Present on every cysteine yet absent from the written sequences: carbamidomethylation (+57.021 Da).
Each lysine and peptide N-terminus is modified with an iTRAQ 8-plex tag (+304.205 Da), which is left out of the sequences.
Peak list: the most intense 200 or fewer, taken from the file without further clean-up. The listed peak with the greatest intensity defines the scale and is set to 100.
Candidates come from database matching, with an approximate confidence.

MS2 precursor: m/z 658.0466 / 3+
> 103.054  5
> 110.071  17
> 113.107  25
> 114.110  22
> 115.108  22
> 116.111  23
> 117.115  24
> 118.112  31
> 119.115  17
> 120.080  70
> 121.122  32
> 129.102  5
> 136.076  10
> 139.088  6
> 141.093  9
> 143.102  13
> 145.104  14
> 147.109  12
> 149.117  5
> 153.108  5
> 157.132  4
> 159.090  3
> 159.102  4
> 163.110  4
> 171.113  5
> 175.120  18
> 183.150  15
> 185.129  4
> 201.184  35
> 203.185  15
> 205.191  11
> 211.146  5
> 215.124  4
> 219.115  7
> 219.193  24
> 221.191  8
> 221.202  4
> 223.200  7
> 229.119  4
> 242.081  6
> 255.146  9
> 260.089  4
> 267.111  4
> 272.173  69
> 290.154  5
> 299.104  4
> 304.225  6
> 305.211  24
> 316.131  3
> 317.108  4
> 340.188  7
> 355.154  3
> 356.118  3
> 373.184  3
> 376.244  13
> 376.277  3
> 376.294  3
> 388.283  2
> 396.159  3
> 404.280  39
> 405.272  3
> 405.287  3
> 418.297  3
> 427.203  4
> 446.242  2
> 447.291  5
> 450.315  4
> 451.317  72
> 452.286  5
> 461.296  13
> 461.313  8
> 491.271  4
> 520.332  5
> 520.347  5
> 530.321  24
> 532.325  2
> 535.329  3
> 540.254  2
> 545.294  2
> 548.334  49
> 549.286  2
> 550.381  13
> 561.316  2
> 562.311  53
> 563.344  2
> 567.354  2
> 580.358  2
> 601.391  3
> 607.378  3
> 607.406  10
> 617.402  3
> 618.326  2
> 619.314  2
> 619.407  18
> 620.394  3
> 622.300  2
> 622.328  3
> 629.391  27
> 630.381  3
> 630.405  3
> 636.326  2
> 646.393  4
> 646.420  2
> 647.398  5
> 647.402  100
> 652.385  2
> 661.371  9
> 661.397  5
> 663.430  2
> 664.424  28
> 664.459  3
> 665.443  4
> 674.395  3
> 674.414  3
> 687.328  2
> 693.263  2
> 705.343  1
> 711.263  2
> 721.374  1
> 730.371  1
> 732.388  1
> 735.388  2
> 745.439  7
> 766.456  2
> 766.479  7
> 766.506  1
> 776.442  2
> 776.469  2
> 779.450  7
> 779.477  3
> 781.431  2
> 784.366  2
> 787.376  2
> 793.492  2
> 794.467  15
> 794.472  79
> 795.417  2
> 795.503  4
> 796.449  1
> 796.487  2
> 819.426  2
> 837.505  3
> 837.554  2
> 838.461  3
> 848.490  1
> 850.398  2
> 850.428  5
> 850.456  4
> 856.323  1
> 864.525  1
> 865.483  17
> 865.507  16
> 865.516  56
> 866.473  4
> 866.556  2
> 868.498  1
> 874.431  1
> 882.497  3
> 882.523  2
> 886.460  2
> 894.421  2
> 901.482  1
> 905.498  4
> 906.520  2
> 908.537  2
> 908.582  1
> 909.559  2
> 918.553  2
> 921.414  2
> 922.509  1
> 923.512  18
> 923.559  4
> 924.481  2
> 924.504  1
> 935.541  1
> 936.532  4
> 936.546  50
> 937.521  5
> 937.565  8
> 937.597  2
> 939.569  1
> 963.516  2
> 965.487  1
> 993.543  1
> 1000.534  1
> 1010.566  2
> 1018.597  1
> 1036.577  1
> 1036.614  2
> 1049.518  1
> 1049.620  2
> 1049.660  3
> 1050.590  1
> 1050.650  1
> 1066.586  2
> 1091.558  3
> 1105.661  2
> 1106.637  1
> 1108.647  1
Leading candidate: VGSVFAALGSDGGVK
Match confidence: secure
Molecular formula: C74[13C]14H146N22[15N]2O26; Theoretical neutral mass: 1971.1250 Da; Error: -3.6 ppm; Share of listed intensity explained: 48%; Bond coverage: 14 of 14; Measured neutral mass: 1971.118 Da; Residues the ladder does not order: none
Ions assigned: b4 at 647.402 | b5 at 794.472 | y1 at 451.317 | b7 at 936.546 | b3 at 548.334 | b1 at 404.280 | tag reporter at 121.122 | tag reporter at 118.112 | y4 at 664.424 | b4-H2O at 629.391 | tag reporter at 113.107 | cleaved tag at 305.211 | tag reporter at 117.115 | b3-H2O at 530.321 | tag reporter at 116.111 | tag reporter at 114.110 | tag reporter at 115.108 | y7 at 923.512 | a4 at 619.407 | tag reporter at 119.115 | b6 at 865.507 | b2 at 461.296 | y2 at 550.381 | y3 at 607.406 | a5 at 766.479 | y5 at 779.450 | a3 at 520.332 | int(LG) at 171.113 | y7-H2O at 905.498 | int(AL) at 185.129 | int(AL-CO) at 157.132 | y6 at 866.473 | int(GSDG) at 317.108 | int(GSD) at 260.089 | b1 13C at 405.287 | b5-H2O at 776.469 | y4-H2O at 646.420 | b8 at 1049.620 | precursor-NH3 3+ at 652.385 | b9 at 1106.637 | y8-H2O at 1018.597 | y6-H2O at 848.490 | y8 at 1036.577
Further peaks fit a co-eluting peptide: GEMLDLQHAAAFLPR (3+), giving y1 at 175.120 | y2 at 272.173 | y4 at 532.325 | y6 at 674.395 | b5 at 850.428 | y8 at 882.497 | b6 at 963.516

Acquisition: The sample under study is from Arachis hypogaea. Experimental condition: run type: fraction series; material: shell; extract: high-pH reversed-phase peptide fraction; itraq channels: mixed treatment conditions. Digested with trypsin. Instrument = TripleTOF 5600.